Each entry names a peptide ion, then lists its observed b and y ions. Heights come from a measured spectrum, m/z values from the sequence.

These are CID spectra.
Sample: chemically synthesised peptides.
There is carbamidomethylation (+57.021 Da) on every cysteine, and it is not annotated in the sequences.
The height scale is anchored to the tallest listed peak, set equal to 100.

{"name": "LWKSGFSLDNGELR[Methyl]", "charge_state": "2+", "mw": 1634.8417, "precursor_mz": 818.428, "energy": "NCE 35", "mz_values": [300.171,302.219,428.266,431.261,488.283,515.298,517.769,572.319,574.790,602.326,603.301,668.846,717.353,719.388,761.886,806.420,830.437,917.469,919.504,1034.531,1064.537,1121.559,1148.573,1208.591,1334.638,1336.686,1447.722], "intensity_values": [10,8,3,1,4,13,2,4,2,32,4,100,18,19,19,7,10,41,7,19,19,47,4,96,13,13,3], "label": ["b2+","y2+","b3+","y3+","y4+","b4+","b9++","b5+","b10++","y5+","b11++","y12++","y6+","b6+","y13++","b7+","y7+","y8+","b8+","b9+","y9+","y10+","b10+","y11+","b12+","y12+","b13+"]}

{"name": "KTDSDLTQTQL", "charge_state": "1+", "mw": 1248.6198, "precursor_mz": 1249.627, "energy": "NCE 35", "mz_values": [361.208,489.267,547.236,590.314,660.320,703.398,761.368,818.425,889.426,905.457,990.474,1020.484,1118.532,1121.532], "intensity_values": [1,2,13,3,25,7,40,2,62,7,52,2,100,7], "label": ["y3+","y4+","b5+","y5+","b6+","y6+","b7+","y7+","b8+","y8+","b9+","y9+","b10+","y10+"]}

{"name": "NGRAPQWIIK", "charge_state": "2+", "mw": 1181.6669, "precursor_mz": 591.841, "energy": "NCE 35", "mz_values": [260.197,312.664,328.173,373.281,392.739,399.210,405.704,462.246,496.263,506.309,518.788,534.819,559.360,624.321,687.419,784.472,810.401,855.509,923.485,1036.569], "intensity_values": [26,1,8,8,4,6,42,48,3,4,12,8,17,23,2,14,49,11,100,54], "label": ["y2+","b6++","b3+","y3+","y6++","b4+","b7++","b8++","b5+","y8++","b9++","y9++","y4+","b6+","y5+","y6+","b7+","y7+","b8+","b9+"]}

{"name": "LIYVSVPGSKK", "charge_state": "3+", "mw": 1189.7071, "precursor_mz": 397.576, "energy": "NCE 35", "mz_values": [227.175,258.661,351.711,482.777,516.314,539.319,576.339,702.414], "intensity_values": [10,13,2,100,7,4,1,3], "label": ["b2+","y5++","y7++","y9++","y5+","y10++","b5+","y7+"]}

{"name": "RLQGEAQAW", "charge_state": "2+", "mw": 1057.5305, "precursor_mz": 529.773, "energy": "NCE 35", "mz_values": [205.097,270.192,276.134,292.661,328.180,392.209,398.251,404.193,427.728,455.272,475.230,584.315,604.273,655.352,661.294,783.411,789.353,854.448], "intensity_values": [44,3,30,2,2,5,11,6,42,5,14,21,2,11,7,46,3,100], "label": ["y1+","b2+","y2+","b5++","b6++","b7++","b3+","y3+","b8++","b4+","y4+","b5+","y5+","b6+","y6+","b7+","y7+","b8+"]}

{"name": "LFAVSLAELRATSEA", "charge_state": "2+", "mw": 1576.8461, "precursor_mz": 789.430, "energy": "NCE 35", "mz_values": [261.160,306.130,332.197,407.177,431.265,438.725,474.243,478.214,518.297,550.827,586.345,623.836,631.381,634.315,636.869,659.354,680.385,702.419,732.888,744.906,747.400,831.461,876.442,944.545,947.479,1060.563,1100.646,1147.595,1171.683,1246.664,1272.731,1317.701,1359.763], "intensity_values": [4,16,7,5,4,1,2,10,4,6,10,6,15,34,24,10,10,15,6,100,27,9,20,17,28,7,29,17,19,2,61,3,12], "label": ["b2+","y3+","b3+","y4+","b4+","y8++","y9++","y5+","b5+","b10++","b11++","y12++","b6+","y6+","b12++","y13++","b13++","b7+","y14++","b14++","y7+","b8+","y8+","b9+","y9+","y10+","b10+","y11+","b11+","y12+","b12+","y13+","b13+"]}